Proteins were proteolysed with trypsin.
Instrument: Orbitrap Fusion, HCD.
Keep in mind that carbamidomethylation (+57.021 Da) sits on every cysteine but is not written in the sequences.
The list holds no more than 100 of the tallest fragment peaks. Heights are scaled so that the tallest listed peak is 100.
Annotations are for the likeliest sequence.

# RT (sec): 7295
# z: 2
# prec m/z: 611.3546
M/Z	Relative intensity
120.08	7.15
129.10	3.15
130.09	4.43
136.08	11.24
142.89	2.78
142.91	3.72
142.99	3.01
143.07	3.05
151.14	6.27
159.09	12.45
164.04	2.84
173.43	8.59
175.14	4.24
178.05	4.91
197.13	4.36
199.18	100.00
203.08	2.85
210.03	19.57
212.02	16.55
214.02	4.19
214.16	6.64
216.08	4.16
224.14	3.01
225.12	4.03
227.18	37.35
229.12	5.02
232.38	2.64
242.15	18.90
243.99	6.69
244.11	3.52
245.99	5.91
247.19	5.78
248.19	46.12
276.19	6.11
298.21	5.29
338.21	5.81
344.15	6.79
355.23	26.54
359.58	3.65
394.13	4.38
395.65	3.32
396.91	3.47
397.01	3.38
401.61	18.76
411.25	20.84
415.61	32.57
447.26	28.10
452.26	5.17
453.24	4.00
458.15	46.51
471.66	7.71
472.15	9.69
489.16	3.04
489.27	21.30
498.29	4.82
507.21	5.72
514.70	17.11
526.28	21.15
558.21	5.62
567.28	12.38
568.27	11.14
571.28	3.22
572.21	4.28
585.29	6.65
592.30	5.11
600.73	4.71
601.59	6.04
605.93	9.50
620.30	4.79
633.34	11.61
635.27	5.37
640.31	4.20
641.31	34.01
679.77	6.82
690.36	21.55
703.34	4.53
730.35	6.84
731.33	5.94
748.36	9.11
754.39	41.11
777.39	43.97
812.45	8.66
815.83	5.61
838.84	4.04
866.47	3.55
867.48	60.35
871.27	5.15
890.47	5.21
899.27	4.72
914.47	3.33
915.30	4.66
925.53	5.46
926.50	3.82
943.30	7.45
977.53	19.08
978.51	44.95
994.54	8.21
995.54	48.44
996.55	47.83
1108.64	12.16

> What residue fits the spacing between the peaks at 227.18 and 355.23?
A gap of 128.05 fits glutamine (Q), residue mass 128.06.

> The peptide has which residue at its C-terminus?
K, lysine.

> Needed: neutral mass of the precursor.
Subtract 1.00728 from the m/z and multiply the result by 2: 1220.695 Da.

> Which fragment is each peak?
151.14 -> y1 | 248.19 -> y2 | 411.25 -> y3 | 526.28 -> y4 | 641.31 -> y5 | 754.39 -> y6 | 867.48 -> y7 | 995.54 -> y8 | 227.18 -> b2 | 355.23 -> b3 | 977.53 -> y8-H2O | 978.51 -> y8-NH3 | 489.27 -> y8-H2O²⁺ | 338.21 -> b3-NH3 | 199.18 -> a2 | 214.16 -> int. IQ-CO | 229.12 -> int. LD | 242.15 -> int. IQ | 344.15 -> int. LDD | 394.13 -> int. DDY | 507.21 -> int. LDDY | 136.08 -> immonium Y

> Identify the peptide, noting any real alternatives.
IIQLLDDYPK[Label:2H(4)] (0.99)

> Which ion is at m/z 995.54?
The ion at m/z 995.54 is y8, corresponding to the last 8 residues (QLLDDYPK), charge 1+.

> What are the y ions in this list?
y1, y2, y3, y4, y5, y6, y7 and y8.

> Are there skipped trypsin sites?
Count: 0.